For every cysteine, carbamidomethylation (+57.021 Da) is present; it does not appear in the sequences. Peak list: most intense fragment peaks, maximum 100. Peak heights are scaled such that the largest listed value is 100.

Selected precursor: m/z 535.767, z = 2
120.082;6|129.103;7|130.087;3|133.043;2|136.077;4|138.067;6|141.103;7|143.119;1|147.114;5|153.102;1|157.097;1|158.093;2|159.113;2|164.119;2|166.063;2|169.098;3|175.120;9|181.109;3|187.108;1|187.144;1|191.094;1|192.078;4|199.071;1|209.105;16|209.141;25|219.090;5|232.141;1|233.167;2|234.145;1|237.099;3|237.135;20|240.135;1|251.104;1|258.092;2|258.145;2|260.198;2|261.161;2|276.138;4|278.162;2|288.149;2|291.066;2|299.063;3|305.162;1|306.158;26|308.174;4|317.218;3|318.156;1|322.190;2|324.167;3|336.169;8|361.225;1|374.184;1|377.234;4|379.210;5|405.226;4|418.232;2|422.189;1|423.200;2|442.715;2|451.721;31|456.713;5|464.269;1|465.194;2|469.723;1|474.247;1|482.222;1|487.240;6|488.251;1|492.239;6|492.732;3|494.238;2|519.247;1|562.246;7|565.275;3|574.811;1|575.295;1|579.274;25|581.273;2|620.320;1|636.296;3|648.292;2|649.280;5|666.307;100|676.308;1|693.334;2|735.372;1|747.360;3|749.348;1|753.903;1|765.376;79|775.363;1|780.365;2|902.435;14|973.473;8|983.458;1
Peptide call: PAHVSPCFR
Reliability: very strong
Theoretical neutral mass: 1069.5127 Da; Matched intensity: 76%; Bond coverage: 8 of 8; Precursor neutral mass: 1069.519 Da; Specificity: one end was not made by the enzyme
Identified fragments: y1 at 175.120 | y2 at 322.190 | y3 at 482.222 | y4 at 579.274 | y5 at 666.307 | y6 at 765.376 | y7 at 902.435 | y7²⁺ at 451.721 | y8 at 973.473 | y8²⁺ at 487.240 | b2 at 169.098 | b3 at 306.158 | b4 at 405.226 | b7 at 749.348 | y1-NH3 at 158.093 | y2-NH3 at 305.162 | y3-NH3 at 465.194 | y4-NH3 at 562.246 | y5-H2O at 648.292 | y5-NH3 at 649.280 | y6-H2O at 747.360 | y6-H2O²⁺ at 374.184 | y7-H2O²⁺ at 442.715 | b3-H2O at 288.149 | b5-H2O at 474.247 | a2 at 141.103 | a3 at 278.162 | a4 at 377.234 | int. VS-CO at 159.113 | int. AH-CO at 181.109 | int. VS at 187.108 | int. AH at 209.105 | int. HV-CO at 209.141 | int. HV at 237.135 | int. PC at 258.092 | int. AHV at 308.174 | int. HVS at 324.167 | Imm-F at 120.082 | Imm-C(cam) at 133.043

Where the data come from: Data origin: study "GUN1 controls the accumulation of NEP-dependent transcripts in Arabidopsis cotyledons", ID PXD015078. Derived from Arabidopsis thaliana. Soluble protein extracts from 6-day-old seedlings grown on plates with or without the plastid translation inhibitor lincomycin were analysed by DDA proteomics to find chloroplast transit peptide fragments. Wild type and gun1 mutants were compared; the runs here are wild type (Col-0) only. Recorded for this sample: strain: Col-0; genotype: wild type; material: seedlings (cotyledons); treatment: lincomycin; time: 6 days after sowing; extract: soluble protein fraction. Protease for the digest: trypsin. Instrument | Q Exactive.